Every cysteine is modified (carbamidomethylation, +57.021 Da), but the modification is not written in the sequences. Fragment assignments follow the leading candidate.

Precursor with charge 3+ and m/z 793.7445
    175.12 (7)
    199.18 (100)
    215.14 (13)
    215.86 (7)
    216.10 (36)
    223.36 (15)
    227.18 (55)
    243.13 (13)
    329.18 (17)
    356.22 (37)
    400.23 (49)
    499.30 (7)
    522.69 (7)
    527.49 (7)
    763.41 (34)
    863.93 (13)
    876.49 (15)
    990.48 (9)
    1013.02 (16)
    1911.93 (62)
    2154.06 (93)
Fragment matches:
ion	m/z
y(1)	175.12
b(2)	216.10
b(3)	329.18
b(4)	400.23
y(5)	499.30
y(7)	763.41
y(8)	876.49
Match: NTLAGVESSKGGATTEITYVGAPR, 90%
Formula: C101H167N29O37
Mass error: +1.6 ppm
Share of listed intensity explained: 27%
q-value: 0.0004
Protein: Translation initiation factor 2 subunit alpha (eIf-2a, A0A060HM31)
Location: 198-221
Observed mass: 2378.212 Da
Order taken from the database: N1-T2, G5-E16, T18-Y19, V20-P23

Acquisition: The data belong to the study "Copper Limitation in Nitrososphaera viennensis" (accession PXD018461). The sample analysed here came from Nitrososphaera viennensis EN76. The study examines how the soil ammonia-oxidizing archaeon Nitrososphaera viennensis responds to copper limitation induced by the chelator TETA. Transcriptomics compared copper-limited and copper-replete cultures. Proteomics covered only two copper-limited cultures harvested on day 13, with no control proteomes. The sample: strain: EN76; material: cells; treatment: copper limitation (TETA chelator); time: 13 days; extract: TRIzol protein extract. Cleavage enzyme: trypsin. Instrument: Q Exactive Plus. Processing: isotope clusters collapsed and converted to charge 1; other peaks left as measured.